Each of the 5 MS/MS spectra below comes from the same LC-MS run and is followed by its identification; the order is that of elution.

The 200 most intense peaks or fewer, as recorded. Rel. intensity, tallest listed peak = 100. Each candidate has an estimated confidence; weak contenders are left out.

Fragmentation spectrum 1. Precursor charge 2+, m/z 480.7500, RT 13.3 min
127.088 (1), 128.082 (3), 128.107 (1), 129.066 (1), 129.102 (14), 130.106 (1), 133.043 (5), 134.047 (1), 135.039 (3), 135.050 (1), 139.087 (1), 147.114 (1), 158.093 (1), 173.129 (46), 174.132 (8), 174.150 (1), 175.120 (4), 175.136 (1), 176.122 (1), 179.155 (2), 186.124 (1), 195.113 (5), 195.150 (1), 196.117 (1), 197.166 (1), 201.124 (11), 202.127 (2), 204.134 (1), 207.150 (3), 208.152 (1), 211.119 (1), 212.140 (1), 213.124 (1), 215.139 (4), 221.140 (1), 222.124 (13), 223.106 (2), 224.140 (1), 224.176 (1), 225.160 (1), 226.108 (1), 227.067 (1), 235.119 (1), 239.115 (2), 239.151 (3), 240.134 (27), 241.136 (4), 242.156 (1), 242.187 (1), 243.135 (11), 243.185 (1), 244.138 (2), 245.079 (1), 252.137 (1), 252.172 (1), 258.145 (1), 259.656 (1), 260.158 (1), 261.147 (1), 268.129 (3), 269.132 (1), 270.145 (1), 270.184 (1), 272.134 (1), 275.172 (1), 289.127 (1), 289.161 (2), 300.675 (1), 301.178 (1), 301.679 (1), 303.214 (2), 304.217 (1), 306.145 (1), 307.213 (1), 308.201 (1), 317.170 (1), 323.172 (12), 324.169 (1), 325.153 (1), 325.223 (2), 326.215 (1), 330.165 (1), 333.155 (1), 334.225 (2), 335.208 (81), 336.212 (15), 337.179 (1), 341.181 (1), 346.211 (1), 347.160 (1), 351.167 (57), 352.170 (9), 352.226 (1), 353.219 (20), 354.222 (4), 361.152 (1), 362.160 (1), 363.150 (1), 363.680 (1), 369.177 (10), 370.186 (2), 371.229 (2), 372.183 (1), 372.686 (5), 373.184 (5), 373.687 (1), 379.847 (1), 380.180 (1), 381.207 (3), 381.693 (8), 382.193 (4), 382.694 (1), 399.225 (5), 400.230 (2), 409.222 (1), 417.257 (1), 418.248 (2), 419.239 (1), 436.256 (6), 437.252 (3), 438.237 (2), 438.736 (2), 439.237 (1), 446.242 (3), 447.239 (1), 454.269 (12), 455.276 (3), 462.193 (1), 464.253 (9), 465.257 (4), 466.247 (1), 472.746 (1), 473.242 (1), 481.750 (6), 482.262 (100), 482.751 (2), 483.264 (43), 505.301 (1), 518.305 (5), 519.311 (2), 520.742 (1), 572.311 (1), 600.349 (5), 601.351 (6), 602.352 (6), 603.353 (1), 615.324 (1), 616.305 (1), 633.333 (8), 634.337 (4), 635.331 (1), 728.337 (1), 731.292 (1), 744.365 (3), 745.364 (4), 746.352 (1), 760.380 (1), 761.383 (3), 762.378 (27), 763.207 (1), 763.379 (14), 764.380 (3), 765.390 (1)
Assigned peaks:
y1 +R 175.12
y2 +K 303.21
y5 +PAE 600.35
y5^2 300.68
y6 +C[Carbamidomethyl] 760.38
b2 +TV 201.12
b3 +C[Carbamidomethyl] 361.15
y1-17 158.09
y6-17^2 372.18
a2 173.13
a3 333.16
C(cam) immonium 133.04
C(cam) immonium+i 134.05
a2+i 174.13
a2+2i 175.14
y1+i 176.12
b2+i 202.13
y2+i 304.22
What it could be:
- TVC[Carbamidomethyl]PAEKR (confidence 90%)
Modifications: carbamidomethylation on C3; Explained intensity: 11%; Species: Dicentrarchus labrax; Stretches of unproven order: T1-V2, P4-E6

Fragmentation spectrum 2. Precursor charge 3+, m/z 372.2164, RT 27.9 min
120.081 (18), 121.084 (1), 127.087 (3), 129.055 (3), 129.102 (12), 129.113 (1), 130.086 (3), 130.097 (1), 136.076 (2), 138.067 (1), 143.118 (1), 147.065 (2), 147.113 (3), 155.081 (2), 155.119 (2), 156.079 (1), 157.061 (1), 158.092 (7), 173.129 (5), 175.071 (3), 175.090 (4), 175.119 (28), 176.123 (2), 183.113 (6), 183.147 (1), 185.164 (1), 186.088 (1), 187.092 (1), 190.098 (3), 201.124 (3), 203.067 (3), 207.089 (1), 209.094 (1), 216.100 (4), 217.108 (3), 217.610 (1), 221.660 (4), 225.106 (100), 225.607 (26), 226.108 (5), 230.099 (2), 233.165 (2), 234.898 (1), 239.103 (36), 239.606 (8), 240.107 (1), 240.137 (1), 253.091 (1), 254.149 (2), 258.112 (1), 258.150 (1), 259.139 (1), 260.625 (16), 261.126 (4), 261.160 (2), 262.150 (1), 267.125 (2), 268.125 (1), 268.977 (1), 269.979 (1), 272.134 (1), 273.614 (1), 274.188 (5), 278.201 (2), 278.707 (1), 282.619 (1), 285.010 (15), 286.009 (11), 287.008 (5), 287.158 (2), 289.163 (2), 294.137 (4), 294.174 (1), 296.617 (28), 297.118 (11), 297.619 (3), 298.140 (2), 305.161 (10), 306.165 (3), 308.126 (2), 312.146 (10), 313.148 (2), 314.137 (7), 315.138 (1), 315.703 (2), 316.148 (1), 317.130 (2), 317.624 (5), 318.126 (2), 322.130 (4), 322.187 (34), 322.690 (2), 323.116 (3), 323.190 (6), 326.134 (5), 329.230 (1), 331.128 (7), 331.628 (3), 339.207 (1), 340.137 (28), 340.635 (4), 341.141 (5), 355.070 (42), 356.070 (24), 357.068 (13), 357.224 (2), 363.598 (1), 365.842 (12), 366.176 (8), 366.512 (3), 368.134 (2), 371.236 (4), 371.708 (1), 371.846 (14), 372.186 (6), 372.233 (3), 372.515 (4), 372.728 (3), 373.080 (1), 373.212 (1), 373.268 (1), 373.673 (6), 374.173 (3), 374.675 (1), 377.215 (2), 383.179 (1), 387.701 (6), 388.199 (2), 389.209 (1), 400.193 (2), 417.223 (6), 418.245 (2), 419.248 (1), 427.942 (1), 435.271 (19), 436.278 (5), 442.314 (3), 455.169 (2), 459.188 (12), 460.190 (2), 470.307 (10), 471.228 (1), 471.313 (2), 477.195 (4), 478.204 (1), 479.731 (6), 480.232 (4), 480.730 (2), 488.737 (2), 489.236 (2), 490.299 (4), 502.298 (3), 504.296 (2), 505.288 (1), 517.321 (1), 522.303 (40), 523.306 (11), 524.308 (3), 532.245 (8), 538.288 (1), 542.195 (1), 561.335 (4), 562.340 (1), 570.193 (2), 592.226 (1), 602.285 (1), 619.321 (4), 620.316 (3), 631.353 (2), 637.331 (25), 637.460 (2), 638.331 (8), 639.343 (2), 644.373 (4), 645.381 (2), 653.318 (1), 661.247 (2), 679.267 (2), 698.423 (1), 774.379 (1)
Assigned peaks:
y1 +R 175.12
y2 +N 289.16
y3 +Q 417.22
y4 +D 532.25
b3 +IRS 357.22
b4 +L 470.31
b6 +LD 698.42
y1-17 158.09
y2-17 272.13
y3-17 400.19
y4-17^2 258.11
b2-17^2 127.09
b3-18 339.21
a3 329.23
a4 442.31
R immonium 129.11
y1+i 176.12
b4+i 471.31
What it could be:
- IRSLLDQNR (confidence 90%)
Modifications: none; Explained intensity: 8%; Species: Dicentrarchus labrax; Stretches of unproven order: I1-S3

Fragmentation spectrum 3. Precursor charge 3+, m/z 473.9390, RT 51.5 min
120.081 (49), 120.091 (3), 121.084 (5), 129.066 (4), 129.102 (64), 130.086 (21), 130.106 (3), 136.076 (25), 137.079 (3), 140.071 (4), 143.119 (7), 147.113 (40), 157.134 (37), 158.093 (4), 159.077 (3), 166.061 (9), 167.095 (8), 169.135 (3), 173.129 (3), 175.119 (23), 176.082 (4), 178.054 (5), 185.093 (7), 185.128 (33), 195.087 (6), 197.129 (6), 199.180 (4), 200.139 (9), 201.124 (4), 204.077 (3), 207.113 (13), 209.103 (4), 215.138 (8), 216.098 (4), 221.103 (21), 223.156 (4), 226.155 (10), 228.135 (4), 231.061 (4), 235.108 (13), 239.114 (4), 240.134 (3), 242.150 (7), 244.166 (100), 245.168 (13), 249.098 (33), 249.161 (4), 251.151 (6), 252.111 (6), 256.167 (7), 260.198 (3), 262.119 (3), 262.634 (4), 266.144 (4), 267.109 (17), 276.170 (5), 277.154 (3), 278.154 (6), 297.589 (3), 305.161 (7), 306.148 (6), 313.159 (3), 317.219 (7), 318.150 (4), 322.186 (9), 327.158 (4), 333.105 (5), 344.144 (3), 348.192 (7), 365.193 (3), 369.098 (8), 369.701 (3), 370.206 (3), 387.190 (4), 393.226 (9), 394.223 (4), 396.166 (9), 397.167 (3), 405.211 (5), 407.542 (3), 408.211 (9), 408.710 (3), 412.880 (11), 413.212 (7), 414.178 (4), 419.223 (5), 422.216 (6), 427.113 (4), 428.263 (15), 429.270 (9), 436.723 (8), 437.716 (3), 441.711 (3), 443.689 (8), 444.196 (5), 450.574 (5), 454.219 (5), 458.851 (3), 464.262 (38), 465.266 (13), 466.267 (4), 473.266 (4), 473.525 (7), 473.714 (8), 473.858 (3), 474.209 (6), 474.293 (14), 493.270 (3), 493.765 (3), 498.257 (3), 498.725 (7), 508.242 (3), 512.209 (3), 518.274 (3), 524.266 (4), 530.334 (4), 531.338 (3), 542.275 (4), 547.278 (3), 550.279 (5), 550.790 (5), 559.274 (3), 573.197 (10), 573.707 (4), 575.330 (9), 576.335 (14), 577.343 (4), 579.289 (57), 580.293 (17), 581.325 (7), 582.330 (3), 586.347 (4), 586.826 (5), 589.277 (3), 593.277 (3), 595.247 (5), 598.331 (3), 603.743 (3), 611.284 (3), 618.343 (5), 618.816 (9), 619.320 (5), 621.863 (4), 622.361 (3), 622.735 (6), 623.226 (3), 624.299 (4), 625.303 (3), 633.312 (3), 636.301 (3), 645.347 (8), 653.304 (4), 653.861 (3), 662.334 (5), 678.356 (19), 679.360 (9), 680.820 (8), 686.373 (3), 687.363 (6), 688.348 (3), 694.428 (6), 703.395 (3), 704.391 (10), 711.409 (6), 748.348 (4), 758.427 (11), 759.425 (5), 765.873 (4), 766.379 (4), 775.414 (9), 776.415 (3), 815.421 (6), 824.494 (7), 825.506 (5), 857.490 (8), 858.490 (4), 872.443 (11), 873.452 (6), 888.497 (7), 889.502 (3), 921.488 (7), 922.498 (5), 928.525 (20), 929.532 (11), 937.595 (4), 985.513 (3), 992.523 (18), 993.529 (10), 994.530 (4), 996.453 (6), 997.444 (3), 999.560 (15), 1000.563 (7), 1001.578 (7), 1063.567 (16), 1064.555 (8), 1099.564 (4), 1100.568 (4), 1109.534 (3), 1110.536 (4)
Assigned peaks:
y1 +K 147.11
y2 +P 244.17
y5 +M[Oxidation]RD 662.33
y6 +L 775.41
y7 +I 888.50
y8 +L 1001.58
y10^2 +AY 618.34
y11^2 +A 653.86
b2 +LA 185.13
b3 +A 256.17
y1-18 129.10
y1-17 130.09
y2-18 226.16
y5-64 598.33
y7-64 824.49
y10-64^2 586.35
y11-64^2 621.86
y11-17^2 645.35
a2 157.13
int(AYL) 348.19
Y immonium 136.08
y1-18+i 130.11
Y immonium+i 137.08
y2+i 245.17
y11-64^2+i 622.36
y6+i 776.42
y7+i 889.50
What it could be:
- LAAYLILM[Oxidation]RDPK (confidence 99%)
Modifications: oxidation on M8; Explained intensity: 27%; Species: Dicentrarchus labrax; Stretches of unproven order: M8-D10

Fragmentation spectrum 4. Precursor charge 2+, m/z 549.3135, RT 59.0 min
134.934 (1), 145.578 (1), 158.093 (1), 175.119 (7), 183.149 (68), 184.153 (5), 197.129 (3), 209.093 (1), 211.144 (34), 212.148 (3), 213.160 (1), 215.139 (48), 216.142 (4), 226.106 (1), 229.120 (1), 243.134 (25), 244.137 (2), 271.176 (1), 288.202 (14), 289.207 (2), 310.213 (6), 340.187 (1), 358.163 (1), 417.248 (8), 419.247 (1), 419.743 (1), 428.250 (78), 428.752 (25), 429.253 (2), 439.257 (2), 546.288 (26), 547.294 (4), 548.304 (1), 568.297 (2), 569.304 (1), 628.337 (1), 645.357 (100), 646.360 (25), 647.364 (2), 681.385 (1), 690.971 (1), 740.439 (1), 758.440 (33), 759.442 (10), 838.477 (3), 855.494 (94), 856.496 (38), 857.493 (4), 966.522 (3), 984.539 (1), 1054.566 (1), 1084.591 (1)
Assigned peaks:
y1 +R 175.12
y2 +L 288.20
y3 +E 417.25
y4 +E 546.29
y5 +V 645.36
y6 +I 758.44
y7 +P 855.49
y7^2 428.25
y8 +E 984.54
b2 +LE 243.13
b3 +P 340.19
b6 +IVE 681.39
y1-17 158.09
y2-17 271.18
y5-17 628.34
y7-18^2 419.25
y8-18 966.52
a2 215.14
int(PI-28) 183.15
int(PI) 211.14
int(IV) 213.16
int(VE) 229.12
int(PIV) 310.21
int(VEE) 358.16
int(EPIV) 439.26
int(PIVEE) 568.30
int(PI-28)+i 184.15
int(PI)+i 212.15
a2+i 216.14
b2+i 244.14
y2+i 289.21
y7^2+i 428.75
y7^2+2i 429.25
y4+i 547.29
int(PIVEE)+i 569.30
y5+i 646.36
y5+2i 647.36
y6+i 759.44
y7+i 856.50
y7+2i 857.49
What it could be:
- LEPIVEELR (confidence 99%)
Modifications: none; Explained intensity: 98%; Species: Dicentrarchus labrax; Stretches of unproven order: none

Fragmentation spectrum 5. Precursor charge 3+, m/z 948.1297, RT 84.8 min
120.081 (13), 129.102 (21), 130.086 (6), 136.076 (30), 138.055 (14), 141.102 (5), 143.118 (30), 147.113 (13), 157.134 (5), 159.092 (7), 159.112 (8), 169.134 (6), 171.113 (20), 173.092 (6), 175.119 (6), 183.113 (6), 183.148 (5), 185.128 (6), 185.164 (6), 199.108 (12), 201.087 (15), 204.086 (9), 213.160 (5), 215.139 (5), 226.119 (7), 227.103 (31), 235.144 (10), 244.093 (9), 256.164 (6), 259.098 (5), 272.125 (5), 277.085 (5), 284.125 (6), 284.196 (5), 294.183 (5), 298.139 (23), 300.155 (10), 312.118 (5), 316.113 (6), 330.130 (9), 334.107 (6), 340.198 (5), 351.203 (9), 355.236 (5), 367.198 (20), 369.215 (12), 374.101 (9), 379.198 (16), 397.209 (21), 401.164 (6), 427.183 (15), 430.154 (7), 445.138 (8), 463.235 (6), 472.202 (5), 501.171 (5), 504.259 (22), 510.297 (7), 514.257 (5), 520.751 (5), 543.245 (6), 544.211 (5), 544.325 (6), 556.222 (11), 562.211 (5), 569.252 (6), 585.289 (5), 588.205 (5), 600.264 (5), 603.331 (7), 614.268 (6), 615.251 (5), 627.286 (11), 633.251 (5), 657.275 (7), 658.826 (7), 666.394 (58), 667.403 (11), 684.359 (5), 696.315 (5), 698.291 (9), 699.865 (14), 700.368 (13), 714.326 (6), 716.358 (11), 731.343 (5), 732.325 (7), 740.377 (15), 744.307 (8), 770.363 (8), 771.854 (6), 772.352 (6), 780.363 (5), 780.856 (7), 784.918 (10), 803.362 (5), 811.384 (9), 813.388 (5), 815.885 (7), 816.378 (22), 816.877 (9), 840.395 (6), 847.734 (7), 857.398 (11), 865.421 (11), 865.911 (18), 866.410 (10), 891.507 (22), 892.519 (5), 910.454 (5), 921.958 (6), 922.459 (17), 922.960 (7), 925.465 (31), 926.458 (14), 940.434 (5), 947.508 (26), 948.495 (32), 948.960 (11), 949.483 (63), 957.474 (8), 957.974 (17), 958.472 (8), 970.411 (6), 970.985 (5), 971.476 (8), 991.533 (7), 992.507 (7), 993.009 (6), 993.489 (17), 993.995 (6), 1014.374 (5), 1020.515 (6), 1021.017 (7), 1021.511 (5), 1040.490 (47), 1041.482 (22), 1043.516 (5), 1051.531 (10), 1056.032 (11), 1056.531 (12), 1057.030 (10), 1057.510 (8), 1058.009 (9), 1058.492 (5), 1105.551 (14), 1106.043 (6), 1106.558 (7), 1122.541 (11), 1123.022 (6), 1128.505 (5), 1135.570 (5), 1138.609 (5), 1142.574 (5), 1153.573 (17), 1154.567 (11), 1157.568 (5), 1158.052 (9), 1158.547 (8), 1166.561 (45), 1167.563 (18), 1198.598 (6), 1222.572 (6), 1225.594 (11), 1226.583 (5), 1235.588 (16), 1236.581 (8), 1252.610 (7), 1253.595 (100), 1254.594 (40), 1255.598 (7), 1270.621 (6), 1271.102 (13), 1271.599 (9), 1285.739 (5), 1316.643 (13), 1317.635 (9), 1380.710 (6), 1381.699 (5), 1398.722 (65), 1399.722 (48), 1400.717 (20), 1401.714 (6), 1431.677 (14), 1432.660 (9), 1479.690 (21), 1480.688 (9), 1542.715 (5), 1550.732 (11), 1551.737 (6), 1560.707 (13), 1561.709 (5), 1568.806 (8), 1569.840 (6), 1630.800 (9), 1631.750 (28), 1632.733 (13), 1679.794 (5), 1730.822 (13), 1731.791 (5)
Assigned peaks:
y1 +K 147.11
y2 +F 294.18
y4 +HL 544.33
y8 991.53
y9 +F 1138.61
y11 +PY 1398.72
y11^2 699.87
y13^2 +GI 784.92
y16^2 +NEE 970.99
y17^2 +V 1020.52
y18^2 +A 1056.03
y21^2 +DAV 1198.60
b2 +GL 171.11
b3 +E 300.16
b6 +M[Oxidation]DA 633.25
b7 +V 732.33
b8 +A 803.36
y1-18 129.10
y1-17 130.09
y11-18 1380.71
b5-18 544.21
a2 143.12
F immonium 120.08
Y immonium 136.08
y11^2+i 700.37
y17^2+i 1021.02
y17^2+2i 1021.51
y18^2+i 1056.53
y18^2+2i 1057.03
y11+i 1399.72
y11+2i 1400.72
y11+3i 1401.71
What it could be:
- GLEM[Oxidation]DAVAVNEEGIPYFFKGDHLFK (confidence 90%)
Modifications: oxidation on M4; Explained intensity: 19%; Stretches of unproven order: G1-L2, D5-A6, N10-E12, G13-I14, P15-Y16, F18-D21, H22-L23

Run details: The biological source of the sample is Dicentrarchus labrax. Conditions of this sample: material: blood serum. Protease: trypsin. Instrument = Orbitrap Exploris 480.